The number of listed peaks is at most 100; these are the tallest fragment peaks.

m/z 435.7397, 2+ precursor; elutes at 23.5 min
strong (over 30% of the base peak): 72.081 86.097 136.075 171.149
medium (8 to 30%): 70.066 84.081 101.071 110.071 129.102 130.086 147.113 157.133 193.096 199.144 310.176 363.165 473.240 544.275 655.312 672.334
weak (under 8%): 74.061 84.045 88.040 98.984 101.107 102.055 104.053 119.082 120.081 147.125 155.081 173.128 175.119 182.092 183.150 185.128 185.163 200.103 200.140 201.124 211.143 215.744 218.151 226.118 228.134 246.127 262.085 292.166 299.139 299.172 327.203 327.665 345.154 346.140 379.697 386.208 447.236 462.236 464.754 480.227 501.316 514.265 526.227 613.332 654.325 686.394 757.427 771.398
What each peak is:
147.113  y(1)
310.176  y(2)
473.240  y(3)
544.275  y(4)
672.334  y(5)
771.398  y(6)
386.208  y(6)++
199.144  b(2)
327.203  b(3)
129.102  y(1)-H2O
130.086  y(1)-NH3
292.166  y(2)-H2O
655.312  y(5)-NH3
171.149  a(2)
200.103  QA internal
200.140  VQ-CO internal
228.134  VQ internal
299.172  VQA internal
363.165  QAY internal
462.236  VQAY internal
526.227  QAYY internal
72.081  immonium V
84.045  immonium Q-NH3
84.081  immonium K-NH3
101.071  immonium Q
101.107  immonium K
136.075  immonium Y
Sequence: VVQAYYK
Estimated probability: 99%
PTMs: none
Molecular formula: C42H63N9O11
Intensity explained: 72%
Bonds covered: 6 of 6
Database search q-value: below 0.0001
From protein: Membrane metallo-endopeptidase-like 1 (A0A7M7H6E2)
Protein positions: 251-257
Species: Nasonia vitripennis
Precursor neutral mass: 869.465 Da

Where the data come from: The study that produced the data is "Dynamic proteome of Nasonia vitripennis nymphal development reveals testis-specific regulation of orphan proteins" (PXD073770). The sample is from Nasonia vitripennis. Proteomic profiling of heads, legs and testes of Nasonia vitripennis males across four successive pupal stages (white, red-eyed white, bicolor, black nymph), with a focus on testis differentiation. Each tissue and stage was sampled as three independent pools of 64 wasps. Peptides were generated by digestion with trypsin. Which instrument? Q Exactive HF.